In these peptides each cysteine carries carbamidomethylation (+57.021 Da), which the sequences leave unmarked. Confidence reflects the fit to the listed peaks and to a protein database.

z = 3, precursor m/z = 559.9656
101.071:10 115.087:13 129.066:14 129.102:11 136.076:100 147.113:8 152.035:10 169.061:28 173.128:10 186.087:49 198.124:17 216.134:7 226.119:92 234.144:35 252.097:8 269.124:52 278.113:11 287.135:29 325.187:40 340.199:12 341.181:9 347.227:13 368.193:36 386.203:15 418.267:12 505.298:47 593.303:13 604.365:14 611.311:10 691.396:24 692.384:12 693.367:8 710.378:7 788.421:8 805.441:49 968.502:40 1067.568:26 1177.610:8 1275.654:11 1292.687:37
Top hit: GQTVPQVYNSVSALSK 0.99
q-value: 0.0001
Order not fixed by the main ion series: G1-Q2, P5-Q6
What each peak is:
m/z 136.076: imm Y
m/z 226.119: internal PQ
m/z 269.124: b3-H2O
m/z 805.441: y8
m/z 186.087: b2
m/z 505.298: y5
m/z 325.187: internal VPQ
m/z 968.502: y9
m/z 1292.687: y12
m/z 368.193: b4-H2O
m/z 234.144: y2
m/z 287.135: b3
m/z 169.061: b2-NH3
m/z 1067.568: y10
m/z 691.396: y7
m/z 198.124: internal PQ-CO
m/z 386.203: b4
m/z 604.365: y6
m/z 347.227: y3
m/z 593.303: b6-H2O
m/z 418.267: y4
m/z 1275.654: y12-NH3
m/z 129.102: y1-H2O
m/z 278.113: internal YN
m/z 101.071: imm Q
m/z 611.311: b6
m/z 147.113: y1
m/z 1177.610: y11-H2O
m/z 788.421: y8-NH3
m/z 216.134: y2-H2O
m/z 710.378: b7

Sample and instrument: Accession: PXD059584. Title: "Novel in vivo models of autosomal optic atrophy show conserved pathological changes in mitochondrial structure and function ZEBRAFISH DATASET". Sample species: Danio rerio. Experimental condition: material: larval heads. Peptides were produced with trypsin as the protease. For these measurements the instrument was Q Exactive. Fragment peaks have been charge-reduced to 1+ wherever their charge could be determined.